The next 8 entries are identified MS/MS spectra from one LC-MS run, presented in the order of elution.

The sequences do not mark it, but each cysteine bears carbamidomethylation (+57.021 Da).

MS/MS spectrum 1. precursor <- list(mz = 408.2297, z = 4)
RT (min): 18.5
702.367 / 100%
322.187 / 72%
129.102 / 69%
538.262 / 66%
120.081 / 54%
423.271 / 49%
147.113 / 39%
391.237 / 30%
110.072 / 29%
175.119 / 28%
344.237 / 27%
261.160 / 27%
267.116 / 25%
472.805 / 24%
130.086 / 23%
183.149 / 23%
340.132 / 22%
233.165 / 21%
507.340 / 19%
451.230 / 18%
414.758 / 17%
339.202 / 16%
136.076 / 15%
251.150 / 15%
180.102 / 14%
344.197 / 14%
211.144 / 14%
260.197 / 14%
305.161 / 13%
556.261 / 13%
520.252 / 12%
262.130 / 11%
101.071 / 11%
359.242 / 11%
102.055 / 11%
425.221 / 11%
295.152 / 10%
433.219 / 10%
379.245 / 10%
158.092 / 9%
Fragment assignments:
ion	m/z
y1	175.12
y2	322.19
y3	451.23
y4	538.26
b2++	129.10
b4	507.34
b6++	359.24
b7++	423.27
b8++	472.81
y1-NH3	158.09
y2-NH3	305.16
y3-H2O	433.22
y4-H2O	520.25
b7-NH3++	414.76
int PL-CO	183.15
int PL	211.14
int IH	251.15
int PLQ	339.20
int KIH	379.25
immonium Q	101.07
immonium E	102.06
immonium H	110.07
immonium F	120.08
Sequence: KKIHPLQVM(ox)SEFR as its M+1 isotope (very high)
Molecular formula: C73H121N21O19S; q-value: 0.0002

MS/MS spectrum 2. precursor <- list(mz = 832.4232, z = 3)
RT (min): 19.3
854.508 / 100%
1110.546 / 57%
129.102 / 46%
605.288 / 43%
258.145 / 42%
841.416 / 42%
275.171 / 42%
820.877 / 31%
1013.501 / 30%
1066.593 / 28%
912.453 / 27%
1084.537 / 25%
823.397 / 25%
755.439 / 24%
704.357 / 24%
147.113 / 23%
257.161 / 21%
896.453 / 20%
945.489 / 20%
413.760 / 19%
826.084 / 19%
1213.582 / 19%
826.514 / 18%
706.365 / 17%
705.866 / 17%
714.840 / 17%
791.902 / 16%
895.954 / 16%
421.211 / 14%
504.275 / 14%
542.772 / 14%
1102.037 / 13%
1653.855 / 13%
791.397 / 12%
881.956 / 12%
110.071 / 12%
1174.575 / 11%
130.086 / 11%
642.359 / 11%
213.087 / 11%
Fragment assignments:
ion	m/z
y1	147.11
y2	275.17
y5	605.29
y6	704.36
y7	841.42
y7++	421.21
y8	912.45
y9	1013.50
y10	1084.54
y10++	542.77
y11	1213.58
y13++	714.84
y15++	820.88
b4++	257.16
b5	642.36
b6	755.44
b7	854.51
b9	1066.59
b12++	705.87
b14++	791.90
b15	1653.86
b16++	895.95
b17++	945.49
b20++	1110.55
b21++	1174.58
y1-H2O	129.10
y1-NH3	130.09
y2-NH3	258.15
y7-H2O	823.40
b20-NH3++	1102.04
a7	826.51
parent-H2O+++	826.08
int PD	213.09
immonium H	110.07
b12++ 13C	706.37
b16++ 13C	896.45
Sequence: VRKEEIVPDSQEATAHVSQDQK as its M+1 isotope (very high)
Molecular formula: C104H172N32O39; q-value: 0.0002

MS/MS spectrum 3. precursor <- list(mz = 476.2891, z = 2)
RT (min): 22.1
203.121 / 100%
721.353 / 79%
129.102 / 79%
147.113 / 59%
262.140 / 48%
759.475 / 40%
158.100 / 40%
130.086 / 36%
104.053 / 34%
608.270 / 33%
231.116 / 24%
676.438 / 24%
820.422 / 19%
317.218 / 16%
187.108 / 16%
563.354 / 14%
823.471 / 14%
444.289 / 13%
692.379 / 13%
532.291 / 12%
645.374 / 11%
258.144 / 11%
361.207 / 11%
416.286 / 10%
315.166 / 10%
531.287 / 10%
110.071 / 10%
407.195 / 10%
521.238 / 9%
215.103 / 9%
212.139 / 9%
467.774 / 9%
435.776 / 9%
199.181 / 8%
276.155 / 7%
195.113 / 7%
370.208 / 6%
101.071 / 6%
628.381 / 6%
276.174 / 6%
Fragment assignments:
ion	m/z
y1	147.11
y3	317.22
y4	416.29
y5	563.35
y6	676.44
y7	823.47
b6	692.38
y1-H2O	129.10
y1-NH3	130.09
y7-CH4SO	759.48
b2-CH4SO	212.14
b6-CH4SO	628.38
parent-CH4SO++	444.29
parent-NH3++	467.77
immonium M	104.05
Sequence: KM(ox)IFVGIK (very high)
Molecular formula: C45H78N10O10S; Error: +1.4 ppm; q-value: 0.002; Peptide ends: one end was not made by the enzyme

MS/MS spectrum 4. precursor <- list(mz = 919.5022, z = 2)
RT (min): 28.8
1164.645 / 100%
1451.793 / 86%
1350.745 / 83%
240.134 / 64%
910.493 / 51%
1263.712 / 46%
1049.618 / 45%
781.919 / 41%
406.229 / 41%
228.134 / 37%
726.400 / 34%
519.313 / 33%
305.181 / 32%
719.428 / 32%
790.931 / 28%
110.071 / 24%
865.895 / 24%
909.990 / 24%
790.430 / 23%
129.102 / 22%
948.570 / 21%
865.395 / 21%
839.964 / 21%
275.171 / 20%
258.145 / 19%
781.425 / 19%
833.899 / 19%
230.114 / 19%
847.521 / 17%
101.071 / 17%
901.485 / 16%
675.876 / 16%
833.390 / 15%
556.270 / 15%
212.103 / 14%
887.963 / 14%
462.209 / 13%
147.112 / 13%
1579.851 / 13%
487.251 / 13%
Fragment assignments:
ion	m/z
y1	147.11
y3	305.18
y4	406.23
y5	519.31
y7	719.43
y8	847.52
y9	948.57
y10	1049.62
y11	1164.65
y12	1263.71
y13	1350.75
y13++	675.88
y14	1451.79
y14++	726.40
y15	1579.85
y15++	790.43
y16++	839.96
b3	258.15
b5	487.25
y1-H2O	129.10
y15-H2O++	781.43
y15-NH3++	781.92
b3-H2O	240.13
b6-H2O	556.27
parent-H2O++	909.99
parent-NH3++	910.49
int QT-H2O	212.10
int VQ	228.13
int QT	230.11
immonium Q	101.07
y15++ 13C	790.93
Sequence: GTVQTSVDTTKTVLTGTK as its M+1 isotope (very high)
Molecular formula: C77H137N21O30; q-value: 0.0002

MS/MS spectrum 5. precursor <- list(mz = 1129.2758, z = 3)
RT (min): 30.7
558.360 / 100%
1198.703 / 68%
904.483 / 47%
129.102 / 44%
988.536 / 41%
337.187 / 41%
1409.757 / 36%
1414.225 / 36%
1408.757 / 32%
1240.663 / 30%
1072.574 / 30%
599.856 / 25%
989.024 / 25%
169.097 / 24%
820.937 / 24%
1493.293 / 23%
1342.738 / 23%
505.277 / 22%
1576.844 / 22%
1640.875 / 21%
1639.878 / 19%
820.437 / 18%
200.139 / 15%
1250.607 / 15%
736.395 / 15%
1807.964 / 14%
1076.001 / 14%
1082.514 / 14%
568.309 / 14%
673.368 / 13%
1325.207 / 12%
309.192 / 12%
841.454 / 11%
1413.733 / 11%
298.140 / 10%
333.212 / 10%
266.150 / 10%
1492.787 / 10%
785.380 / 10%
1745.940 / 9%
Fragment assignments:
ion	m/z
y3	333.21
y5	558.36
y9	988.54
y12	1342.74
y15	1639.88
y15++	820.44
y17	1807.96
y31++	1492.79
b6	568.31
b8	736.40
b10	904.48
b12	1072.57
b14	1240.66
b16	1408.76
b18	1576.84
b30++	1413.73
y1-H2O	129.10
int PA	169.10
int AK	200.14
int PAP	266.15
int APE	298.14
int PAPA	337.19
int PAPAPA	505.28
y15++ 13C	820.94
b16 13C	1409.76
b30++ 13C	1414.23
y31++ 13C	1493.29
y15 13C	1640.88
Sequence: EAAKPAPAPAPAPAPAPAPAPEAPKEPAFDPKSVK as its M+2 isotope (high)
Molecular formula: C156H243N39O45; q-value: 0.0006

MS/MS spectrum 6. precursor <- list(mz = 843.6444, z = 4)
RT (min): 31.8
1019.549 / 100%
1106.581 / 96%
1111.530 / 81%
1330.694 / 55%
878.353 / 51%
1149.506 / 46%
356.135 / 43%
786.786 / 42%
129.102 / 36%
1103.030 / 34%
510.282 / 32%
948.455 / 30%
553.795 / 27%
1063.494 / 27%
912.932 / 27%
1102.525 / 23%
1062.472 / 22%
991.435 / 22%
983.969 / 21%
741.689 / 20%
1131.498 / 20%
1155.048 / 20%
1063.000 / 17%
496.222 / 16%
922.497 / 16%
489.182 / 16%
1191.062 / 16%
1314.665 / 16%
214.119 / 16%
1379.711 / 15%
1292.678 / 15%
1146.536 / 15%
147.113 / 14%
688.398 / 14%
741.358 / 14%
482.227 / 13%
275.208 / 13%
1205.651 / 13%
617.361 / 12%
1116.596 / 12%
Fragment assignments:
ion	m/z
y1	147.11
y2	275.21
y5	617.36
y6	688.40
y8	922.50
y9	1019.55
y9++	510.28
y10	1106.58
y10++	553.80
y11	1205.65
y12	1292.68
y13	1379.71
y17++	912.93
y18++	948.46
y19++	983.97
y21++	1063.00
y22++	1111.53
y22+++	741.36
y23++	1155.05
b7	878.35
b8	991.44
b8++	496.22
b9	1062.47
b10	1149.51
y1-H2O	129.10
y22-H2O++	1102.53
y23-NH3++	1146.54
b10-H2O	1131.50
y22+++ 13C	741.69
y21++ 13C	1063.49
y22-H2O++ 13C	1103.03
Sequence: TTKEECELASPGTAASENDSSVSPSFANEVKK as its M+1 isotope (very high)
Molecular formula: C139H224N38O57S; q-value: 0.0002

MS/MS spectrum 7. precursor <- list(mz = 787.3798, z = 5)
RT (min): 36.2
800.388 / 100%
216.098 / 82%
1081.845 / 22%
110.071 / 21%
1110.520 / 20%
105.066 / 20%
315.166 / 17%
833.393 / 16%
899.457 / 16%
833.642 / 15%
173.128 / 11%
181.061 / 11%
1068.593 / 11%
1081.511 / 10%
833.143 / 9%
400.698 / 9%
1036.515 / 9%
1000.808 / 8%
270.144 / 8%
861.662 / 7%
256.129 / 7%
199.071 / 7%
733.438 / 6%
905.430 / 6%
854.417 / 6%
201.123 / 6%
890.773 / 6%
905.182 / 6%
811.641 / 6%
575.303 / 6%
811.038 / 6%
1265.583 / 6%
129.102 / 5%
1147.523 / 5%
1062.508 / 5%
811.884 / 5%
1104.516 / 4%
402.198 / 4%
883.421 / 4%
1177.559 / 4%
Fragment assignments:
ion	m/z
y7	800.39
y7++	400.70
y8	899.46
y9	1036.52
y10++	575.30
y15++	854.42
y24+++	890.77
y27+++	1000.81
y29+++	1062.51
y30+++	1081.51
y31+++	1110.52
b2	216.10
b3	315.17
b4	402.20
b2-NH3	199.07
int SI-CO	173.13
int SI	201.12
immonium H	110.07
y30+++ 13C	1081.85
Sequence: SQVSSISGGQSDQGYGSKDELIKDDAEIHVPEEQAAR as its M+2 isotope (high)
Molecular formula: C163H260N48O65; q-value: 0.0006

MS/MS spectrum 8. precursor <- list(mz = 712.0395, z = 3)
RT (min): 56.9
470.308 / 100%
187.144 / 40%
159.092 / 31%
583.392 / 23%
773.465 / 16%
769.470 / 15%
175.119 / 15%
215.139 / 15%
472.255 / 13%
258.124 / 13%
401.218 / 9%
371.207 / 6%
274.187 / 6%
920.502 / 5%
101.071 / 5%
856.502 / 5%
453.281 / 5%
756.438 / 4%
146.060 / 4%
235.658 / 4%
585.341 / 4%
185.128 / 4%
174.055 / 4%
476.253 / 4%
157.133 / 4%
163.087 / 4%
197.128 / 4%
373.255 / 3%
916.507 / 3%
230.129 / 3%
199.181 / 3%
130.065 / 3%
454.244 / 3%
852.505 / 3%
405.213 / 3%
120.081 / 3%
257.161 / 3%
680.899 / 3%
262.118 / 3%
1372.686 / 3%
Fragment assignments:
ion	m/z
y1	175.12
y2	274.19
y3	373.26
y4	470.31
y4++	235.66
y5	583.39
y6	773.47
y7	920.50
b2	215.14
b3	401.22
b4	472.26
b5	585.34
y2-NH3	257.16
y4-NH3	453.28
y6-NH3	756.44
y7-CH4SO	856.50
y12-CH4SO	1372.69
b2-H2O	197.13
b4-H2O	454.24
a2	187.14
int AI-CO	157.13
int AI	185.13
int WA-CO	230.13
int WA	258.12
int LWA	371.21
immonium Q	101.07
immonium W	159.09
Sequence: TLWAILDGTDQM(ox)W(kyn)LPVVR (high)
Molecular formula: C97H152N24O28S; Error: +1.8 ppm; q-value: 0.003

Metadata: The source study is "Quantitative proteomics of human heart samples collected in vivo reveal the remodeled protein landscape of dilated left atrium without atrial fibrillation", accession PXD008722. Species of origin: Homo sapiens. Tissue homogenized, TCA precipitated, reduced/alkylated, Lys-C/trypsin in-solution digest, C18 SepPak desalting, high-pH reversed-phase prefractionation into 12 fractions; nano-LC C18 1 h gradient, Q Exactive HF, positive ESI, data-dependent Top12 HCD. Conditions of this sample: material: right atrium biopsy; clinical group: mitral valve regurgitation; fraction: 6. Digestion protease: trypsin. Method used for fragmentation: HCD.